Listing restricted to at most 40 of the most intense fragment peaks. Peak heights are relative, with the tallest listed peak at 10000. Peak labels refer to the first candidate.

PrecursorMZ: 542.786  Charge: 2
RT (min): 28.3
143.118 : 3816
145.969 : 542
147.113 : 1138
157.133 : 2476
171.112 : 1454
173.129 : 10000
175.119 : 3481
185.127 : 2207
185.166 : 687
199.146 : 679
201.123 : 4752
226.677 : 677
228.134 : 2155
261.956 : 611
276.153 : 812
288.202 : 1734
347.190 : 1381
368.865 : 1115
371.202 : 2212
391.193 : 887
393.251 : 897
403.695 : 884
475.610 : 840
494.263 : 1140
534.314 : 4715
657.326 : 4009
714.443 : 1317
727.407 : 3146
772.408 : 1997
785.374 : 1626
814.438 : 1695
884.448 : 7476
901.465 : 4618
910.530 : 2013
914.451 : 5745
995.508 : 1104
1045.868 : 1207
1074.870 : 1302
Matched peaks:
- a2, 173.129
- y7, 884.448
- b2, 201.123
- y5, 657.326
- y6, 785.374
- y3, 347.190
- y4, 494.263
- y1, 147.113
- y2, 276.153
Leading candidate: TVVQYFAEK (99%)
Modifications: none
Formula: C51H77N11O15
Backbone bonds with an ion: 7 of 8
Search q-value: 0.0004
Precursor neutral mass: 1083.557 Da

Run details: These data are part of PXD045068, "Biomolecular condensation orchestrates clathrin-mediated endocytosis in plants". Organism(s): Arabidopsis thaliana. The sample: strain: PSB-D; material: cell suspension culture. The protein sample was treated with trypsin for digestion. Which instrument? Q Exactive.